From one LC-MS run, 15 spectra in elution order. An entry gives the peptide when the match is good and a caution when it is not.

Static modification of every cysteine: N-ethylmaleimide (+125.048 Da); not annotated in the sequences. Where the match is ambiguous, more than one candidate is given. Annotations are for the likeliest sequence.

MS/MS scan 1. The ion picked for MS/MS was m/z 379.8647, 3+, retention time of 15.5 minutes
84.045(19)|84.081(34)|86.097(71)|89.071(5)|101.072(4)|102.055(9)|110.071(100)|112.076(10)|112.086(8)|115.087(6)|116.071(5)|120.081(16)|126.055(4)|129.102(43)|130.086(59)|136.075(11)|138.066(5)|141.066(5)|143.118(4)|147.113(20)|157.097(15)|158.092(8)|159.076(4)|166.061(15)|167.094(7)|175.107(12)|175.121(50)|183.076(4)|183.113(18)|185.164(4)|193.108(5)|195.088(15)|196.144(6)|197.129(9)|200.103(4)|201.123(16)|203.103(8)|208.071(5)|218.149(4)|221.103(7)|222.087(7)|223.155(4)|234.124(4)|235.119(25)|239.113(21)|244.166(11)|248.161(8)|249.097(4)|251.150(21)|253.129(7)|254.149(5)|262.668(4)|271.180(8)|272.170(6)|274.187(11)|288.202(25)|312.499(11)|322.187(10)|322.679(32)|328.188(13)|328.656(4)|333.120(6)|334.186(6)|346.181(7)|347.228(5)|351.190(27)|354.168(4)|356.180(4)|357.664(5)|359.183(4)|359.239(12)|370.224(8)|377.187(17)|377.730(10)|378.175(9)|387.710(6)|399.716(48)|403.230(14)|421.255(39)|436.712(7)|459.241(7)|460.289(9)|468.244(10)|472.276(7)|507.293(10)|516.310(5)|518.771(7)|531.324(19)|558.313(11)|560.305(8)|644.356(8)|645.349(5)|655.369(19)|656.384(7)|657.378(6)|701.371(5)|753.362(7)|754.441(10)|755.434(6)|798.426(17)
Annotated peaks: no assignments
Sequences that fit: no peptide assigned
Neutral mass: 1136.572 Da

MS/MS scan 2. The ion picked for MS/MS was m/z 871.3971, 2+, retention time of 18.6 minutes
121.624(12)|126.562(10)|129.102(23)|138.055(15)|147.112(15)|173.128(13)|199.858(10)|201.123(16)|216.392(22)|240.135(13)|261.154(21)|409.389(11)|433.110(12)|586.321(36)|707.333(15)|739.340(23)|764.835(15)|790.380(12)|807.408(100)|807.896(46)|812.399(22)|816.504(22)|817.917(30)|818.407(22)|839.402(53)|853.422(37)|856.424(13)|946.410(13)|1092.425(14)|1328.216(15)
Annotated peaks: no assignments
Sequences that fit: no peptide assigned
Neutral mass: 1740.780 Da

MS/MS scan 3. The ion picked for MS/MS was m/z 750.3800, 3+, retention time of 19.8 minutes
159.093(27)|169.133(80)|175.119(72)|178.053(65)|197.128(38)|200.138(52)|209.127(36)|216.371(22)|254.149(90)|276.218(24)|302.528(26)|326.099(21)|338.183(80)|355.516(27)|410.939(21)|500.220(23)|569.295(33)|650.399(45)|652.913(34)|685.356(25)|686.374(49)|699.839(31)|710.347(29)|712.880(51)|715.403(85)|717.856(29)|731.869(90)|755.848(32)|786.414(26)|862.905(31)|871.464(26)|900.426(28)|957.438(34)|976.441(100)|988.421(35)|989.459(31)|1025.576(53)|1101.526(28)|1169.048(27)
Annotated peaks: no assignments
Sequences that fit: not identified
Neutral mass: 2248.118 Da

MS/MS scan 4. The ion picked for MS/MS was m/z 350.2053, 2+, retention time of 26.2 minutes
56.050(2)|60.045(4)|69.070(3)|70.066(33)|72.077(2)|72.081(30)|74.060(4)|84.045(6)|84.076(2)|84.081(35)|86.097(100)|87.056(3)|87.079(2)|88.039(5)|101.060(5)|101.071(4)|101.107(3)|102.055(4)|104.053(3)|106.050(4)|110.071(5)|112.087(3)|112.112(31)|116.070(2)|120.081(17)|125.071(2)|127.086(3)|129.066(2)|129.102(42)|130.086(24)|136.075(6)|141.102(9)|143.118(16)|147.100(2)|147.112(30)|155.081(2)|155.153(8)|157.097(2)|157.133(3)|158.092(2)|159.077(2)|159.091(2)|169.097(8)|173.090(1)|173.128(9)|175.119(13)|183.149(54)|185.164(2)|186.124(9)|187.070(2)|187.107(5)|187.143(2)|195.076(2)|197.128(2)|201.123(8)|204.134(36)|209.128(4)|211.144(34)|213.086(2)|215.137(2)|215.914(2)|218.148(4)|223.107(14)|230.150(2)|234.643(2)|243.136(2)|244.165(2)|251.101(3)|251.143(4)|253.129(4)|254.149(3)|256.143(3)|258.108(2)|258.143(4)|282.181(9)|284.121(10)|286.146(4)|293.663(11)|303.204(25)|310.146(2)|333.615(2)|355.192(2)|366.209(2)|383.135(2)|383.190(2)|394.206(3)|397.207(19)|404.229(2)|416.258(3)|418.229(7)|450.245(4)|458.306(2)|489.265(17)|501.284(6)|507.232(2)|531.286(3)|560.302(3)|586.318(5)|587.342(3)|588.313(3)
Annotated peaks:
- 147.11: y1
- 244.17: y2
- 418.23: y4
- 489.27: y5
- 586.32: y6
- 293.66: y6 2+
- 211.14: b2
- 282.18: b3
- 129.10: y1-H2O
- 130.09: y1-NH3
- 183.15: a2
- 60.05: imm S
- 70.07: imm P
- 84.08: imm K-NH3
- 86.10: imm L/I
- 101.11: imm K
Sequences that fit:
  LPASSPK	35%
  something unlisted	65%
Neutral mass: 698.396 Da

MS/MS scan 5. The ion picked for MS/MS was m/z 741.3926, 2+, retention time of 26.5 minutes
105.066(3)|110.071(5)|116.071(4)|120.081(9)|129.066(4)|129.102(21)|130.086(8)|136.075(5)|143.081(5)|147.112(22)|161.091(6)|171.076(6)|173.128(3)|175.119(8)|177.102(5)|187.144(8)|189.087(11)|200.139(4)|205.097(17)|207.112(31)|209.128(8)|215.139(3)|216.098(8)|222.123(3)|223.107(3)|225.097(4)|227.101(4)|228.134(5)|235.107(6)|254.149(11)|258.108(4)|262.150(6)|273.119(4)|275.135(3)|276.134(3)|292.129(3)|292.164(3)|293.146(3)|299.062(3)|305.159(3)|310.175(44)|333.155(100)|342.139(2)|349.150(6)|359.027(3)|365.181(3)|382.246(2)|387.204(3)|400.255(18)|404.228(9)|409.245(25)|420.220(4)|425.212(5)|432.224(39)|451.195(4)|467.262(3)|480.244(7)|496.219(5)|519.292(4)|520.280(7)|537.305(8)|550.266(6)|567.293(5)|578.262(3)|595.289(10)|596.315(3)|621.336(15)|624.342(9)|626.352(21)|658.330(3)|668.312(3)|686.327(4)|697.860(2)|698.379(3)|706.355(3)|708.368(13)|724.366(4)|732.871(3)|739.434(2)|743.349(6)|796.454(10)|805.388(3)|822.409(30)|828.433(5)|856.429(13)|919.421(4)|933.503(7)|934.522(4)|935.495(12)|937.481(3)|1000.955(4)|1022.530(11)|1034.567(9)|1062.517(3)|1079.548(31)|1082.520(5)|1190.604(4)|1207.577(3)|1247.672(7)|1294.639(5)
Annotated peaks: no assignments
Sequences that fit: unassigned
Neutral mass: 1480.771 Da

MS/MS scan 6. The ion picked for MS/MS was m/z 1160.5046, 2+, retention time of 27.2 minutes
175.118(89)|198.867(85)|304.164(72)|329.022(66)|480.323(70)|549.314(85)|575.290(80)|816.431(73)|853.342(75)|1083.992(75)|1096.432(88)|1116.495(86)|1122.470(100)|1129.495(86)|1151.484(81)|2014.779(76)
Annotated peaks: no assignments
Sequences that fit: no confident match
Neutral mass: 2318.995 Da

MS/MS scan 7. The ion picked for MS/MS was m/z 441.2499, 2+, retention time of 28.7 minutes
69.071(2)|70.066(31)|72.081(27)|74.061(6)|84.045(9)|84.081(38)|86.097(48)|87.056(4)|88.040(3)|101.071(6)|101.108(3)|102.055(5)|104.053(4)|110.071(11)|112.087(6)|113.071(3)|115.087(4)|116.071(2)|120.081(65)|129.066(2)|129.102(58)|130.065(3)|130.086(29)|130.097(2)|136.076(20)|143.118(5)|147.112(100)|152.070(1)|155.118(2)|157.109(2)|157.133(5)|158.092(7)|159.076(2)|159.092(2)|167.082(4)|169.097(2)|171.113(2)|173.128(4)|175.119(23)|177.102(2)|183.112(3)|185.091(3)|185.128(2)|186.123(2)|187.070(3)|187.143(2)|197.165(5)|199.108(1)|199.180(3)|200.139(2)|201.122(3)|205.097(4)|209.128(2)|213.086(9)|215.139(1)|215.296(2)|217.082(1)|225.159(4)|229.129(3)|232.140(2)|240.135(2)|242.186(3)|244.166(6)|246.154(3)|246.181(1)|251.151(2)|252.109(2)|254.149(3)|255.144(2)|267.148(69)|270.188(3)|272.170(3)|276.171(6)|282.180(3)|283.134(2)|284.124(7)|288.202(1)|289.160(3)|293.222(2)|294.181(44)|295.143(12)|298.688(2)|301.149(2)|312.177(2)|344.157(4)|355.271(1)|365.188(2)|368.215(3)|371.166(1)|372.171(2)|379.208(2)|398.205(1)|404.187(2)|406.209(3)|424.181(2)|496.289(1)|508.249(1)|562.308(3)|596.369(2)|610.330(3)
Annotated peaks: no assignments
Sequences that fit: no confident match
Neutral mass: 880.485 Da

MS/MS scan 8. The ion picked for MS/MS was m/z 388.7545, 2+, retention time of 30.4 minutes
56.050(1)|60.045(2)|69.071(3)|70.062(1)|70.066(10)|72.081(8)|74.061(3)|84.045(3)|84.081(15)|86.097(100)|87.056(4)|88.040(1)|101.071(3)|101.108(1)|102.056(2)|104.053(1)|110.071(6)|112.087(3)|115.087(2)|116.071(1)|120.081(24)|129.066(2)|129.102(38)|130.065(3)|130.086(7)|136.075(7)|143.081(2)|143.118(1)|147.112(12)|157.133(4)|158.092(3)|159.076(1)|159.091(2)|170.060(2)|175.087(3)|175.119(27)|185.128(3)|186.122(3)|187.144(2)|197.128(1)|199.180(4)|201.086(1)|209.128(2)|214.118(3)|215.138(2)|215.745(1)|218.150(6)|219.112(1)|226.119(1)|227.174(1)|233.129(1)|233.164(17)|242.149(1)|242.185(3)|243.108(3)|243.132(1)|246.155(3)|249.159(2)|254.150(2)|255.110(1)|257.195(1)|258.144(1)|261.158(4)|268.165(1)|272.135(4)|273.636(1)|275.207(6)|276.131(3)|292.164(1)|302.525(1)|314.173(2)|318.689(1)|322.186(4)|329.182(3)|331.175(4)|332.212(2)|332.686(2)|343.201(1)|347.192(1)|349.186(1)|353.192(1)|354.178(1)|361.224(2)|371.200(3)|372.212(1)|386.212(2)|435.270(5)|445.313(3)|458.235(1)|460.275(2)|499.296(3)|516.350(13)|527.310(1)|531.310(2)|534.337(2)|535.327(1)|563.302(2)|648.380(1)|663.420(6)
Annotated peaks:
- 147.11: y1
- 445.31: y4
- 516.35: y5
- 663.42: y6
- 332.21: y6 2+
- 261.16: b2
- 129.10: y1-H2O
- 130.09: y1-NH3
- 242.19: y2-H2O
- 233.16: a2
- 186.12: int GK
- 219.11: int FA
- 276.13: int FAG
- 84.08: imm K-NH3
- 86.10: imm L/I
- 101.11: imm K
- 120.08: imm F
Sequences that fit:
  IFAGKIK	45%
  something unlisted	55%
Neutral mass: 775.494 Da
Probable co-eluting peptide: AGNVIFR/2 at m/z 388.72, with b2 129.07, y1 175.12, b3 243.11, y2 322.19, y3 435.27, y4 534.34, y5 648.38

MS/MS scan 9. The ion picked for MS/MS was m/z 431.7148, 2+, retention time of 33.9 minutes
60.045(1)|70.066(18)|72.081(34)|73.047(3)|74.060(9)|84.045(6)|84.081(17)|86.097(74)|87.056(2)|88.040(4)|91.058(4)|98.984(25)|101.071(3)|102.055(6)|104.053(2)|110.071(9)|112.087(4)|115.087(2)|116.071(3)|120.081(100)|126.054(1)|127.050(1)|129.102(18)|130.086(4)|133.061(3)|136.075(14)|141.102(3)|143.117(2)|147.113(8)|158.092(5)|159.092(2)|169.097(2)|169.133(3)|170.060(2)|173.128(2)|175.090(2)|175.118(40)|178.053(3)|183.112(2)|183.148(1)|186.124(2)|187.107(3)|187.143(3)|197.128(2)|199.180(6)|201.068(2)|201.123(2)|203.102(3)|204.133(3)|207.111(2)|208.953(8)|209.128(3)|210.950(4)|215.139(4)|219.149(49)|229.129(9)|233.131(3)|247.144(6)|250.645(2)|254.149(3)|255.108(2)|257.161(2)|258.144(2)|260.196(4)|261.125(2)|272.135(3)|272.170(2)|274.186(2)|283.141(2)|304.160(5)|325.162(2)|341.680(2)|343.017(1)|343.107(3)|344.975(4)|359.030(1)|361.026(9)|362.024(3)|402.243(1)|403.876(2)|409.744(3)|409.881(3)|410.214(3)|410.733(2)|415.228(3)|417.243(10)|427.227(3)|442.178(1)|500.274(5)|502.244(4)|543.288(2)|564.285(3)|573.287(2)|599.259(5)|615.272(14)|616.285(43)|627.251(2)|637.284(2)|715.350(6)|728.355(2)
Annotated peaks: no assignments
Sequences that fit: no confident match
Neutral mass: 861.415 Da

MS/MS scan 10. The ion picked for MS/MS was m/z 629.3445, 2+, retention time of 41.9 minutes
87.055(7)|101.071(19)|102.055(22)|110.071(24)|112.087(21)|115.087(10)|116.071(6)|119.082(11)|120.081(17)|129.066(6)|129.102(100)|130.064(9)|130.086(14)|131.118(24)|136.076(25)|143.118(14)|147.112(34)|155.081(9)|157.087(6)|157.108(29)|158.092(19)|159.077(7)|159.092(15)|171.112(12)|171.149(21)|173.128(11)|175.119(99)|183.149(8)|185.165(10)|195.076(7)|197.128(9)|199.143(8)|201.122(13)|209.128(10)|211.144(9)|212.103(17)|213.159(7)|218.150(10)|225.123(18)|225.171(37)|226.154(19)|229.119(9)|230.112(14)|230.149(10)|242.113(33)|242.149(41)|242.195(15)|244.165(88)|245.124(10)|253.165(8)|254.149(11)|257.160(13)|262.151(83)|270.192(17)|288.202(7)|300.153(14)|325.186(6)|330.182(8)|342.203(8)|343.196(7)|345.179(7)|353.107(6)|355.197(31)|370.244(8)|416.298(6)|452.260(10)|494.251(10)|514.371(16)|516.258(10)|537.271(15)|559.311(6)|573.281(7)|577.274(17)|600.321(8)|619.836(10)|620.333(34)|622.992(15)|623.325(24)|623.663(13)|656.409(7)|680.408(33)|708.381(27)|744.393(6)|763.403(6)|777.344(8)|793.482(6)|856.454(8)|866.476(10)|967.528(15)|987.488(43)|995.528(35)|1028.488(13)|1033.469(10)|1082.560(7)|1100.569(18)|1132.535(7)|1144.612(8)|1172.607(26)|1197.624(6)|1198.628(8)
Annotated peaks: no assignments
Sequences that fit: unassigned
Neutral mass: 1256.674 Da

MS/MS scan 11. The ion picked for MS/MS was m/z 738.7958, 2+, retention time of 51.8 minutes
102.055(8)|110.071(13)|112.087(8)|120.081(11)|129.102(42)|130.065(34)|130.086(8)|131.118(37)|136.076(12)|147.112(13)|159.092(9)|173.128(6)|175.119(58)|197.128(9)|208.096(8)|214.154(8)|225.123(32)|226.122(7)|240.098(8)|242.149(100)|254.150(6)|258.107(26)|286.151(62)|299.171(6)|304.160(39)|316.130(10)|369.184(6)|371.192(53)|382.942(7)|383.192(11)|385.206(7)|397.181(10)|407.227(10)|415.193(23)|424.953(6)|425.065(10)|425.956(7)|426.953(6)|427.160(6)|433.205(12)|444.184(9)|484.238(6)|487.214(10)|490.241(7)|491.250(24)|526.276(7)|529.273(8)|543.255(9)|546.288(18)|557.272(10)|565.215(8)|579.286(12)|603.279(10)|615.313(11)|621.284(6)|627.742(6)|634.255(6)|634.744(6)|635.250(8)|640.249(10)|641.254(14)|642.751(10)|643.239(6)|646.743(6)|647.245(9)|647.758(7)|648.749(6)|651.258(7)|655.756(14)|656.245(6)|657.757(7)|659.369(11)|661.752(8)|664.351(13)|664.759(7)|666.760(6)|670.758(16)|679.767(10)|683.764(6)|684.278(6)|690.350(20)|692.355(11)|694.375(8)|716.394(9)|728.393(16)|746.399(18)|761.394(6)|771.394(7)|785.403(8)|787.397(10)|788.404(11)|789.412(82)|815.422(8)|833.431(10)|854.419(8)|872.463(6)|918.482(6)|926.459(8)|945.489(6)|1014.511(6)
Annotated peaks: no assignments
Sequences that fit: unassigned
Neutral mass: 1475.577 Da

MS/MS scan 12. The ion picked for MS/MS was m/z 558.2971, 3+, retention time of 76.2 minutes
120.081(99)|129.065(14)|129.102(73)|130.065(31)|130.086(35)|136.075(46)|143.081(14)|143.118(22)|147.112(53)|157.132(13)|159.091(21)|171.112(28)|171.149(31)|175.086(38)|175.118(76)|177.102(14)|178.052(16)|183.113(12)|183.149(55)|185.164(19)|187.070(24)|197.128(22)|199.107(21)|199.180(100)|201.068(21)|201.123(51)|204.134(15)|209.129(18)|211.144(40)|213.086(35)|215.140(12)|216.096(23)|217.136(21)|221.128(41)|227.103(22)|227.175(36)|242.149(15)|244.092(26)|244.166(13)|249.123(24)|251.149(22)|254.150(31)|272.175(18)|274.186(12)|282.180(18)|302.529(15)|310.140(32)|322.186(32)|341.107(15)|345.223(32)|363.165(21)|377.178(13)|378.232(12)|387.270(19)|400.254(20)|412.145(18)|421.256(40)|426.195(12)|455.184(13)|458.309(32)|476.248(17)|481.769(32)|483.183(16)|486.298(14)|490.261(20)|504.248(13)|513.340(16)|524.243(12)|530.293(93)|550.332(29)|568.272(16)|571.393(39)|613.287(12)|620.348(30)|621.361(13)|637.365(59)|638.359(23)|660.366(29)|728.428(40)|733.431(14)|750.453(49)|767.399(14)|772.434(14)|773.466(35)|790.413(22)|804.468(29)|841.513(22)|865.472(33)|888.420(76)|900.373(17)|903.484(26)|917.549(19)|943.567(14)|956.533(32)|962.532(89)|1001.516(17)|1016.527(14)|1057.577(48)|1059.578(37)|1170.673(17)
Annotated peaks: no assignments
Sequences that fit: no peptide assigned
Neutral mass: 1671.869 Da

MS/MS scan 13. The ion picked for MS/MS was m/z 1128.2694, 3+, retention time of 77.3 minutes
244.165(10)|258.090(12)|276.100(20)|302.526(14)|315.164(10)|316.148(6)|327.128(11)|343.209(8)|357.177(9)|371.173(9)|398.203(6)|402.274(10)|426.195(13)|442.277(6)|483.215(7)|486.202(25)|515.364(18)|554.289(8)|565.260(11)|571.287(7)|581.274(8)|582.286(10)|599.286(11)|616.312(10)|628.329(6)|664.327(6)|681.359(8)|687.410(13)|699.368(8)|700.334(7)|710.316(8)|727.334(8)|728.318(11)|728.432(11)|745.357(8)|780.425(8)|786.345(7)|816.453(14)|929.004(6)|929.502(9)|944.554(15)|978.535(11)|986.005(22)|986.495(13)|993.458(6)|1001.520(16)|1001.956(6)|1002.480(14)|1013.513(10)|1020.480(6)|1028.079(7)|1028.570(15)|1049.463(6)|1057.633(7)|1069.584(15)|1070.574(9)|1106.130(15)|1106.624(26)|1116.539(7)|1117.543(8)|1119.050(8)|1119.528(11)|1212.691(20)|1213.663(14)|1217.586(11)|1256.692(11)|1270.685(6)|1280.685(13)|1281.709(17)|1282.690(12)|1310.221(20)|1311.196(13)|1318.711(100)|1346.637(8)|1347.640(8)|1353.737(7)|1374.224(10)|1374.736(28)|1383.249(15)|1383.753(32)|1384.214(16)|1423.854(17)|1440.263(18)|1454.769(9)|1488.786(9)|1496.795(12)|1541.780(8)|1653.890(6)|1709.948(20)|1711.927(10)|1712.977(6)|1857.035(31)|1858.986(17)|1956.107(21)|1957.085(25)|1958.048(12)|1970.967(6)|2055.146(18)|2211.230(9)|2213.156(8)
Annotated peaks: no assignments
Sequences that fit: none found
Neutral mass: 3381.786 Da

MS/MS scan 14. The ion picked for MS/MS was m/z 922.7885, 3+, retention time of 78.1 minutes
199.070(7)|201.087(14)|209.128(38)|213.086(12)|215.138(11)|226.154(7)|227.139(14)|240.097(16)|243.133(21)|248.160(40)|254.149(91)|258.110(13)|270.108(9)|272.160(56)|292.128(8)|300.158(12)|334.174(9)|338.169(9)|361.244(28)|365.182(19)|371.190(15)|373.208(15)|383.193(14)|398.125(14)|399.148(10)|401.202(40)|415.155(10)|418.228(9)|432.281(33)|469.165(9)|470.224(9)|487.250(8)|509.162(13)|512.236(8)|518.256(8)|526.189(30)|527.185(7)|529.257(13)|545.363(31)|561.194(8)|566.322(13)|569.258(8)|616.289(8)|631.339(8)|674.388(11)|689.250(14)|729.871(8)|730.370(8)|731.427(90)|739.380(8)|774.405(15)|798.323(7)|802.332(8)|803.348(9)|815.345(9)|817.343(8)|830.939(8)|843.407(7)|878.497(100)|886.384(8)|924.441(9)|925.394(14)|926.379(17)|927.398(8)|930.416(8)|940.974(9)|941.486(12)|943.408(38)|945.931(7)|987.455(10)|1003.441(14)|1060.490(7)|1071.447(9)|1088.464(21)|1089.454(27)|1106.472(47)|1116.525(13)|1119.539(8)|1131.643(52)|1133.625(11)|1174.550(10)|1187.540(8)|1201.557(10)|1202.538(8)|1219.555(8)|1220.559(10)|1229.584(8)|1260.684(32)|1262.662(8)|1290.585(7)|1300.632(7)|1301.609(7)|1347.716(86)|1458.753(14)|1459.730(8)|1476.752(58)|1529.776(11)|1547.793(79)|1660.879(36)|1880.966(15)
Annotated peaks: no assignments
Sequences that fit: no reliable match
Neutral mass: 2765.344 Da

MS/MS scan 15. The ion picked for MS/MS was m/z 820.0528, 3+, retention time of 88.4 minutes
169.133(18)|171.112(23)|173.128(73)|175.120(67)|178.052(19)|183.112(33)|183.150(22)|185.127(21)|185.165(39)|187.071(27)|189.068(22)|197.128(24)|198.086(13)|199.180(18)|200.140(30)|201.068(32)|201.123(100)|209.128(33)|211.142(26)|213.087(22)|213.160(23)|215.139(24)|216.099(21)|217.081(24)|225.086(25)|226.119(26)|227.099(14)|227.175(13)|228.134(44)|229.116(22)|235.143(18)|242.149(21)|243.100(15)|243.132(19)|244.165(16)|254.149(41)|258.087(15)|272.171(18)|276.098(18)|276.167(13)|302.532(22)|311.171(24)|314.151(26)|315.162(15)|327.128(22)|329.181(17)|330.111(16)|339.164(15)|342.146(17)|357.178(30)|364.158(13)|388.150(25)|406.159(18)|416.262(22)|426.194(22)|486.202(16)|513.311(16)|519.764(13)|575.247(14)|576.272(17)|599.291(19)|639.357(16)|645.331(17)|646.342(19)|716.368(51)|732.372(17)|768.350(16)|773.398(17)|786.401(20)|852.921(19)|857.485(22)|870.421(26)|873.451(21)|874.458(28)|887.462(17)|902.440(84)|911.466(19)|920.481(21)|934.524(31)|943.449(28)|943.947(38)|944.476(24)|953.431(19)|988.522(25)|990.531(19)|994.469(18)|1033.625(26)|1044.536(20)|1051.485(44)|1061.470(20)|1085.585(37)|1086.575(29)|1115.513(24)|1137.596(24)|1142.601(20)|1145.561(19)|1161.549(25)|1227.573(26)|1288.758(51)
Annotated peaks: no assignments
Sequences that fit: no confident match
Neutral mass: 2457.137 Da

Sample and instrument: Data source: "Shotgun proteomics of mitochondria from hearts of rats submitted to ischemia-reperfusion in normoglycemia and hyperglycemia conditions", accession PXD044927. Sample origin: Rattus norvegicus. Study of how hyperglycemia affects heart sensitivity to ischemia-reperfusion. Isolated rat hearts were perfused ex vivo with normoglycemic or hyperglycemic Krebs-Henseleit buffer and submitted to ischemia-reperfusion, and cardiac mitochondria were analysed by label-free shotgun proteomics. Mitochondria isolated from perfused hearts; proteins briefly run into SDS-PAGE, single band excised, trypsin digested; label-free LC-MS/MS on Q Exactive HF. Conditions of this sample: material: cardiac mitochondria; treatment: ex vivo ischemia-reperfusion; medium: hyperglycemic Krebs-Henseleit buffer. Enzyme: trypsin. Mass spectrometer used: Q Exactive HF.